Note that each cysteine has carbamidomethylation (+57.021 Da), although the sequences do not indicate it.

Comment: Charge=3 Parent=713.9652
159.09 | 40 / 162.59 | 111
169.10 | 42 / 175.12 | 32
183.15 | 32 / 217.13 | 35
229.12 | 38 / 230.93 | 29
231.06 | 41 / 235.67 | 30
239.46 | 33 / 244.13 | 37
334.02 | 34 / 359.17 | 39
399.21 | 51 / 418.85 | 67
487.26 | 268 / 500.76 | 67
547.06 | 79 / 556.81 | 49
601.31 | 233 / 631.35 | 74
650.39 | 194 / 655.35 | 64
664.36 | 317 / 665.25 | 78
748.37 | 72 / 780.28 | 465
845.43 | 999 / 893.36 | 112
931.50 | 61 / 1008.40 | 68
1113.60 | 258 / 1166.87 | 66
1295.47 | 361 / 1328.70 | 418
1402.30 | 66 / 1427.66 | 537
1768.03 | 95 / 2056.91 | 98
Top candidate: DRDYDDIDDGDPFNPQSR 99%
PTMs: none
Calculated mass: 2138.8777 Da
Precursor mass error: -1.8 ppm
Cleavages seen: 9 of 17
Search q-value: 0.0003
Neutral mass: 2138.874 Da
Fragment annotation: 175.12: y(1)+, 229.12: internal DI, 231.06: internal DD, 244.13: y(4)++, 359.17: a(3)+, 487.26: y(4)+, 601.31: y(5)+, 665.25: b(5)+, 748.37: y(6)+, 780.28: b(6)+, 845.43: y(7)+, 893.36: b(7)+, 1008.40: b(8)+, 1295.47: b(11)+

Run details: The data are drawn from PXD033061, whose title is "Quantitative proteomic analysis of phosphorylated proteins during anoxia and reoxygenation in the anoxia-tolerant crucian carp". The sample was prepared from Carassius carassius. Sample conditions: material: brain; extract: phosphopeptides (TiO2 enrichment). Digestion of the proteins employed trypsin. Acquisition instrument: Q Exactive.